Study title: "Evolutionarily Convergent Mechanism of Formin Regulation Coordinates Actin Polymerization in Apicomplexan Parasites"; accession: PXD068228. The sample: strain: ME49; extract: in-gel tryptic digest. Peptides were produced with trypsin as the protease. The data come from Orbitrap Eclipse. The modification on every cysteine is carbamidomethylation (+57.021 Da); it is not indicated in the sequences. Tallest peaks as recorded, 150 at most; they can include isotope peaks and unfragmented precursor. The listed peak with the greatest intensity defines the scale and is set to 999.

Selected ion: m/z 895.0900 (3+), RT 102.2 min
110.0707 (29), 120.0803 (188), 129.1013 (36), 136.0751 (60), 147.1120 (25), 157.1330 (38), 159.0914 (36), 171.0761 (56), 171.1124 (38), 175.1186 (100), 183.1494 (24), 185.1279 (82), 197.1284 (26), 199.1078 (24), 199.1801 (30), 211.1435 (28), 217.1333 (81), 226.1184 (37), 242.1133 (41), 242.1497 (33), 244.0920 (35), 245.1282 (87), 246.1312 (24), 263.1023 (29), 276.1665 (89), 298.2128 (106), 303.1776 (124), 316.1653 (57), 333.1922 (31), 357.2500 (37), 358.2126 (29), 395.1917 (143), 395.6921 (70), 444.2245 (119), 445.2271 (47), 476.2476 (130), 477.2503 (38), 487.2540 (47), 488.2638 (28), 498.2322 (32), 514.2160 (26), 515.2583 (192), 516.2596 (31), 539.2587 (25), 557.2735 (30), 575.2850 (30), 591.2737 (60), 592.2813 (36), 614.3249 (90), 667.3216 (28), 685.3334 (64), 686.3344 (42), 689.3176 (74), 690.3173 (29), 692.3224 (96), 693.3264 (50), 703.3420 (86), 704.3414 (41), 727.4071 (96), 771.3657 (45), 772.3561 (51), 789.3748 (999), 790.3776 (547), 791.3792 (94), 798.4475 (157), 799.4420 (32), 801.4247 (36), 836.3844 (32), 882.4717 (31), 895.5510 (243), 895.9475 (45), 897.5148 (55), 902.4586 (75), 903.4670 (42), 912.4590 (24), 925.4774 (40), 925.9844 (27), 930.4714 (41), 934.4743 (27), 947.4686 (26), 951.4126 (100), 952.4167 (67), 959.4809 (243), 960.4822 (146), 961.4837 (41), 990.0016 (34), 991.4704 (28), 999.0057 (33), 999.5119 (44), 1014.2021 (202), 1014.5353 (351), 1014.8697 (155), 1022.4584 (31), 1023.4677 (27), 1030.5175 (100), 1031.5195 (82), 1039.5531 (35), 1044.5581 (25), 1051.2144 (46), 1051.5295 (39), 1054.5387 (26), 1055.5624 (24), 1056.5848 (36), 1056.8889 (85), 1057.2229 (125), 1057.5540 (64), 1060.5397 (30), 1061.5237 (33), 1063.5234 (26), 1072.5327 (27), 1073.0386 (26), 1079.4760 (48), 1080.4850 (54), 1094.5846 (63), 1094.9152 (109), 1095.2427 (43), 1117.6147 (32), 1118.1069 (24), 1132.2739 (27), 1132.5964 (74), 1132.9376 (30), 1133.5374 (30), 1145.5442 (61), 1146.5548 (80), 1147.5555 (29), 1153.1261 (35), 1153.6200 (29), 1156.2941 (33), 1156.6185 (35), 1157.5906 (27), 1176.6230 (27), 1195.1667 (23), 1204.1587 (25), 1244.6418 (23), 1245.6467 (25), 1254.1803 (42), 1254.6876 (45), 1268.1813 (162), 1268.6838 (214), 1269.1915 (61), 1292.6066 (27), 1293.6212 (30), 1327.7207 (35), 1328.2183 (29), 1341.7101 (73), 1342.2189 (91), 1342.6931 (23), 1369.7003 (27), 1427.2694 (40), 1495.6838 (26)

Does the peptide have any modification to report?
Nope.

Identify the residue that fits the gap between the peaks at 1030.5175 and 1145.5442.
Observed 115.0267, residue mass 115.0269, matched to aspartate (D).

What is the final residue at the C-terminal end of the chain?
Arginine, symbol R.

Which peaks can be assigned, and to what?
120.0803 -> immonium F | 171.0761 -> b2-H2O | 171.1124 -> int(GL) | 175.1186 -> y1 | 183.1494 -> int(LP-CO) | 199.1078 -> int(PT) | 211.1435 -> int(LP) | 217.1333 -> int(PF-CO) | 226.1184 -> int(QP) | 242.1133 -> b3-H2O | 242.1497 -> int(AGL) | 244.0920 -> int(DAG) | 245.1282 -> int(PF) | 246.1312 -> int(PF) 13C | 263.1023 -> int(DF) | 276.1665 -> y2 | 316.1653 -> int(APF) | 358.2126 -> int(PFL) | 395.1917 -> y7++ | 395.6921 -> y7++ 13C | 444.2245 -> int(PFAQ) | 445.2271 -> int(PFAQ) 13C | 476.2476 -> y4 | 477.2503 -> y4 13C | 487.2540 -> int(PFLE) | 514.2160 -> int(PTDAE) | 557.2735 -> b6-H2O | 575.2850 -> b6 | 591.2737 -> y5 | 592.2813 -> y5 13C | 685.3334 -> b7-H2O | 686.3344 -> b7-H2O 13C | 689.3176 -> int(PFLESD) | 690.3173 -> int(PFLESD) 13C | 692.3224 -> y6 | 693.3264 -> y6 13C | 703.3420 -> b7 | 704.3414 -> b7 13C | 771.3657 -> y7-H2O | 789.3748 -> y7 | 790.3776 -> y7 13C | 791.3792 -> y7 13C2 | 902.4586 -> y8 | 903.4670 -> y8 13C | 947.4686 -> b9 | 959.4809 -> y9 | 960.4822 -> y9 13C | 961.4837 -> y9 13C2 | 1030.5175 -> y10 | 1031.5195 -> y10 13C | 1060.5397 -> b10 | 1145.5442 -> y11 | 1146.5548 -> y11 13C | 1147.5555 -> y11 13C2 | 1292.6066 -> y12 | 1293.6212 -> y12 13C

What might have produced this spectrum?
STAPFAQPFLESDFDAGLPTDAETR
Confidence: very high, 99%